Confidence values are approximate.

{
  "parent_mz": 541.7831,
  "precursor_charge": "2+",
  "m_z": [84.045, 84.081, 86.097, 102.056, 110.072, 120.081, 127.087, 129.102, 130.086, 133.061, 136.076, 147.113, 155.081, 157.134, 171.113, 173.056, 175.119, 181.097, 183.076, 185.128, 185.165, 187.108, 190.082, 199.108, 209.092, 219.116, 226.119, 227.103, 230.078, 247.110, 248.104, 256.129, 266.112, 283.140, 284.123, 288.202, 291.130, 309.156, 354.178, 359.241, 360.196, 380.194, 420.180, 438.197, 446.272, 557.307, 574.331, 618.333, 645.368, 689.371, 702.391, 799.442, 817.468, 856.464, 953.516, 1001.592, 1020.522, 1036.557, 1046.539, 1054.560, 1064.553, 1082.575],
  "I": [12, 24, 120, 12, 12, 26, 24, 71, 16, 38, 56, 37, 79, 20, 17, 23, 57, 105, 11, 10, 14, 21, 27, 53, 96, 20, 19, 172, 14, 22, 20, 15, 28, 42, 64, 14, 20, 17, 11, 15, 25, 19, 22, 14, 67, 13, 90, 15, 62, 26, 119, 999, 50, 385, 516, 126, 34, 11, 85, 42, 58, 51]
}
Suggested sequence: (+27.99)-TPGPGAQSALR - favoured, 75%; else T(+27.99)PGPGAQSALR - outside chance, 15%
Observed mass: 1081.552 Da
Annotation under the best match: 84.045 (immonium Q-NH3), 86.097 (immonium L/I), 102.056 (a1), 127.087 (internal PG-CO), 155.081 (internal PG), 157.134 (internal AL-CO), 175.119 (y1), 185.128 (internal AL), 199.108 (a2), 209.092 (b2-H2O), 226.119 (internal PGA), 227.103 (b2), 256.129 (a3), 266.112 (b3-H2O), 283.140 (internal GPGA), 284.123 (b3), 288.202 (y2), 309.156 (internal PGPG), 354.178 (internal PGAQ), 359.241 (y3), 380.194 (internal PGPGA), 438.197 (b5), 446.272 (y4), 557.307 (y5-NH3), 574.331 (y5), 645.368 (y6), 702.391 (y7), 799.442 (y8), 856.464 (y9), 953.516 (y10)

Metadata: The sample originates from Arabidopsis thaliana. Protein cleavage by trypsin. Data acquired on Q Exactive HF. Note that fragments of known charge are reported as if singly charged.